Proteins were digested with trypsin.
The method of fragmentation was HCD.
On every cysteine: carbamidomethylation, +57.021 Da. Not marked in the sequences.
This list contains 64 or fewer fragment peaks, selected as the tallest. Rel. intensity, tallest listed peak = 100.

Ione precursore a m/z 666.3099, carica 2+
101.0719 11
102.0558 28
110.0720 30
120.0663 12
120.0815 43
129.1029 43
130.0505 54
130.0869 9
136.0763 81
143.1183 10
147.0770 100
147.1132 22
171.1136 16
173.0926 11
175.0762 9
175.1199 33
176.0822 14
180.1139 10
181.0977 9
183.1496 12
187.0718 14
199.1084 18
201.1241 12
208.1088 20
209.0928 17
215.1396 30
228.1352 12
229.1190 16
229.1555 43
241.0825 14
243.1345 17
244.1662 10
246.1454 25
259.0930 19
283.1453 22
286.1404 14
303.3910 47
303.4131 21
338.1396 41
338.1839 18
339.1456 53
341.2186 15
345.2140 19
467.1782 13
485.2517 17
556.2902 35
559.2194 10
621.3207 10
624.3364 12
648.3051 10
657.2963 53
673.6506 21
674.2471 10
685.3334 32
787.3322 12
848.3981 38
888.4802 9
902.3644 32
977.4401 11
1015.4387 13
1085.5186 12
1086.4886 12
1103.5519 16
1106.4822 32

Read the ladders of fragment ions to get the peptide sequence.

The 2+ precursor at m/z 666.3099 corresponds to a neutral mass of 1330.605 Da.

The y series is read from the C-terminus and starts from water plus a proton (19.018):
y1 175.1199: +156.1021 = R
y2 338.1839: +163.0640 = Y
y3 485.2517: +147.0678 = F
y4 556.2902: +71.0385 = A
y5 685.3334: +129.0432 = E
y6 848.3981: +163.0647 = Y
y7 977.4401: +129.0420 = E
y8 1106.4822: +129.0421 = E
Step from the last y ion to MH+: 225.13 = a gap that may be K + P, or P + Q (this step gives no order)

The steps fix [gap 225.13]EEYEAFYR, where a mass stands for residues that they leave open.

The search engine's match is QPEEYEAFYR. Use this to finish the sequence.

225.13: QP, 225.111 by calculation
Whole peptide: calculated 1330.583 Da, measured 1330.605.

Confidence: probable
Annotation:
136.0763: immonium Y
657.2963: precursor-H2O 2+
120.0815: immonium F
338.1396: b3-NH3
848.3981: y6
556.2902: y4
175.1199: y1
685.3334: y5
1106.4822: y8
102.0558: immonium E
208.1088: b2-H2O
338.1839: y2
209.0928: b2-NH3
485.2517: y3
467.1782: b4-NH3
977.4401: y7
101.0719: a1